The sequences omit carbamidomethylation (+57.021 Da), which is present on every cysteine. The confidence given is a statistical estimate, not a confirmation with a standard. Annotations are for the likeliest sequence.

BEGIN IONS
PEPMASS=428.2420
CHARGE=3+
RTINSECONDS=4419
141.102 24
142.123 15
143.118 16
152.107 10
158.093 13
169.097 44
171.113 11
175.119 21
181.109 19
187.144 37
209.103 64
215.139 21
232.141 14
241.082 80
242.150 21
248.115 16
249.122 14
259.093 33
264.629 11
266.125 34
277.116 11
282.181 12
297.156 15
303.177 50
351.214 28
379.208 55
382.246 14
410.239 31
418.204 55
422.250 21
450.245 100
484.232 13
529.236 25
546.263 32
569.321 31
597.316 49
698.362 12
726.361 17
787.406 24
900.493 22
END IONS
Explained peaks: y(1) 175.12; y(2) 232.14; y(3) 303.18; y(4) 418.20; y(5) 546.26; y(8) 787.41; y(9) 900.49; b(2) 215.14; y(1)-NH3 158.09; y(5)-NH3 529.24; y(5)-H2O²⁺ 264.63; a(2) 187.14; internal-ALG 242.15; internal-PAL 282.18; internal-PALGA 410.24
ID: LTPALGALQDAGR (0.99)
PTMs: none
Error: +0.1 ppm
Matched intensity: 34%
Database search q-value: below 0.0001
Protein: Phosphogluconate dehydratase (edd, Q1LPJ5)
Species: Cupriavidus metallidurans
Measured neutral mass: 1281.704 Da
Residues the ladder does not order: L1-T2, P3-A4, G6-L8

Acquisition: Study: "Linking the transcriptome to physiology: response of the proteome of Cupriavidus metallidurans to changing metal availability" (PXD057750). Sample organism: Cupriavidus metallidurans CH34. Experimental condition: medium: Tris-buffered mineral salt medium with sodium gluconate. For digestion, trypsin was used. Data were collected with HCD fragmentation on Orbitrap Exploris 480.